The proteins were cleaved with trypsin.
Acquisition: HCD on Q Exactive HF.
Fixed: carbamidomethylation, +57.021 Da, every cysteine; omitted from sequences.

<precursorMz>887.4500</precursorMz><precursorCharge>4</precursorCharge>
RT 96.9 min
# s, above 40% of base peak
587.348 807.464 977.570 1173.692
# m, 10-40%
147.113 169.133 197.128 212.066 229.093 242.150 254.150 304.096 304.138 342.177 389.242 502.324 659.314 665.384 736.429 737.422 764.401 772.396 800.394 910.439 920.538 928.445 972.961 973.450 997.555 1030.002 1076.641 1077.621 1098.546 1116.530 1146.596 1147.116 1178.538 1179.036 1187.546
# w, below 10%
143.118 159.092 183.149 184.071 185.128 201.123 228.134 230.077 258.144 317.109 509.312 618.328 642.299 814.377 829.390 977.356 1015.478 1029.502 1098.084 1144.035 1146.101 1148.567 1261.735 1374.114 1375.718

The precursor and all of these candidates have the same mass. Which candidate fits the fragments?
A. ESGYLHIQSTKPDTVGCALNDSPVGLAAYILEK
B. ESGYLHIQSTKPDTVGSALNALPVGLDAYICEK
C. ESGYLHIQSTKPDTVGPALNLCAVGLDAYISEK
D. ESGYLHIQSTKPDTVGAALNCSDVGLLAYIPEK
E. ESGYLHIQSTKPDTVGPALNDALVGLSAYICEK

A fits best.

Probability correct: 0.99
Peaks accounted for: y1 +K at 147.113, y3 +LE at 389.242, y4 +I at 502.324, y5 +Y at 665.384, y6 +A at 736.429, y7 +A at 807.464, y8 +L at 920.538, y9 +G at 977.570, y10 +V at 1076.641, y11 +P at 1173.692, y11^2 at 587.348, b7 at 800.394, b8 +Q at 928.445, b9 +S at 1015.478, b10 +T at 1116.530, b18^2 at 972.961, b19^2 +L at 1029.502, b21^2 +ND at 1144.035, b22^2 +S at 1187.546, y2-H2O at 258.144, b8-H2O at 910.439, b22-H2O^2 at 1178.538, b22-NH3^2 at 1179.036, a7 at 772.396, internal PV-CO at 169.133, internal AL at 185.128, internal PV at 197.128, internal TV at 201.123, internal LN at 228.134, internal ND at 230.077, internal IQ at 242.150, internal PVG at 254.150, internal NDS at 317.109, internal PVGLAA at 509.312, b19^2+i at 1030.002